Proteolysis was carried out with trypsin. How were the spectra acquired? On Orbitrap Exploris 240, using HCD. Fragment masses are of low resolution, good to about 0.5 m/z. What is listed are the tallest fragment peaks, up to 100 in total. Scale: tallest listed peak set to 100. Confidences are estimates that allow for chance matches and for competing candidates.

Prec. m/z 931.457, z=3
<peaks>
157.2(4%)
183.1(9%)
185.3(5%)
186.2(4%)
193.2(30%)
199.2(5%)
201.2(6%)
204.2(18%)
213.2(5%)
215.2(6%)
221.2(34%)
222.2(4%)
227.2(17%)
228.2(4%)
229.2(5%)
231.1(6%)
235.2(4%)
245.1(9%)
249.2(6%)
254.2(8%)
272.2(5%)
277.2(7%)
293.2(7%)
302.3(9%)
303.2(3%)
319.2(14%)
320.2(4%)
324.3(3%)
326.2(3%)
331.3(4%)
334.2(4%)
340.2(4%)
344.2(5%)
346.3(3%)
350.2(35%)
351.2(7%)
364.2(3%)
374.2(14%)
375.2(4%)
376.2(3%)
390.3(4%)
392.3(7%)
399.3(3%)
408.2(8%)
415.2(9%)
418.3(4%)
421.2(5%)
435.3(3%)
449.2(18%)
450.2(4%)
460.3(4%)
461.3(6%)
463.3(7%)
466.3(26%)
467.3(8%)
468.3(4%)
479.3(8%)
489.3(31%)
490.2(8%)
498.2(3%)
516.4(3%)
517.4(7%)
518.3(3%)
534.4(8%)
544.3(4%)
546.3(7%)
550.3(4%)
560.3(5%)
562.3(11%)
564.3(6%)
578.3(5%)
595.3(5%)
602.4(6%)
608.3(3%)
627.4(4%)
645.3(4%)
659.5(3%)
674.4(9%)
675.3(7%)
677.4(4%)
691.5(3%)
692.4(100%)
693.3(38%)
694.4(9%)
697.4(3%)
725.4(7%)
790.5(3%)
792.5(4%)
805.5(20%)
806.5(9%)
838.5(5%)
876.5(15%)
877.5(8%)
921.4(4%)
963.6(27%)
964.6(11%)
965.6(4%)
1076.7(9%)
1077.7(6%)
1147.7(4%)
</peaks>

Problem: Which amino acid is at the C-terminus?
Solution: Lysine, i.e. K.

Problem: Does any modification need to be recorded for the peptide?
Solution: No, none to report.

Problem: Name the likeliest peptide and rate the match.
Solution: GYEVLYLTEAVDEYAISALPEFDGK
Certainty: confident, 99%
Lower-ranked matches: none in contention

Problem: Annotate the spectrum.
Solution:
193.2: a_2
204.2: y_2
221.2: b_2
302.3: y_3-NH3
319.2: y_3
350.2: b_3
351.2: b_3 13C
449.2: b_4
450.2: b_4 13C
466.3: y_4
467.3: y_4 13C
562.3: b_5
578.3: y_5-NH3
595.3: y_5
674.4: y_6-H2O
692.4: y_6
693.3: y_6 13C
725.4: b_6
805.5: y_7
806.5: y_7 13C
838.5: b_7
876.5: y_8
877.5: y_8 13C
963.6: y_9
964.6: y_9 13C
1076.7: y_10
1077.7: y_10 13C
1147.7: y_11

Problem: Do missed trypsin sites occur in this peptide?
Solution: None present.

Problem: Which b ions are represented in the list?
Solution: b2, b3, b4, b5, b6 and b7.

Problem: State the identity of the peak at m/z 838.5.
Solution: m/z 838.5, ion b_7, the first 7 residues (GYEVLYL), charge 1+.